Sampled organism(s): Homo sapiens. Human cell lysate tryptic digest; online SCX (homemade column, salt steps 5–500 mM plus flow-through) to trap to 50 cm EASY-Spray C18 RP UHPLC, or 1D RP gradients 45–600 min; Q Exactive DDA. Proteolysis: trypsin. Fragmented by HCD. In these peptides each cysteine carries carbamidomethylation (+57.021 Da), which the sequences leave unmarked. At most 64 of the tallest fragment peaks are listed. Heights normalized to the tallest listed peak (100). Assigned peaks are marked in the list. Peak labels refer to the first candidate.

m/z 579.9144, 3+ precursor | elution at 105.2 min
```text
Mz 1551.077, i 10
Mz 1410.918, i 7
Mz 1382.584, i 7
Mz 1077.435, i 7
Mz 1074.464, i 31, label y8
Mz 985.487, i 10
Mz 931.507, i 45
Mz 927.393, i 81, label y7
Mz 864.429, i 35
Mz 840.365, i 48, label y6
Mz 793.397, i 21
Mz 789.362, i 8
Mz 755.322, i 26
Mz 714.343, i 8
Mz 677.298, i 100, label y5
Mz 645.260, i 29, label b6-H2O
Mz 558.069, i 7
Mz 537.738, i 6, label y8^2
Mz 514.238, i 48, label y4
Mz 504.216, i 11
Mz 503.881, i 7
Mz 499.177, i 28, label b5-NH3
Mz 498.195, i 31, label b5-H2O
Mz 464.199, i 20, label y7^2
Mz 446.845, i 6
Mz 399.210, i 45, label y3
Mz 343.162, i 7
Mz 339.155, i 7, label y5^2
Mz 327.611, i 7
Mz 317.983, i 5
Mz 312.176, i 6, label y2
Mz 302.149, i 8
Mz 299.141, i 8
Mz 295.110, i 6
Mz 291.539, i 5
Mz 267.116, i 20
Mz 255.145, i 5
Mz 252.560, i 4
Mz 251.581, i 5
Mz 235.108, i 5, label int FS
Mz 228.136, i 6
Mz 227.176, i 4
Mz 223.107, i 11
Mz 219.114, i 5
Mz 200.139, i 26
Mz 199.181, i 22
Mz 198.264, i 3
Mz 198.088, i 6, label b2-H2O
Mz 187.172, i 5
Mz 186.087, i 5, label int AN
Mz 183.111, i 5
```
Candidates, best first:
* QSANDFFSYYDSHR isolated at M+1, 90%
Modified residues: none; Elemental formula: C77H101N21O26; Share of listed intensity explained: 57%; Bonds covered: 7 of 13; Taxon: Homo sapiens; Residues whose order the peaks leave open: Q1-F6, H13-R14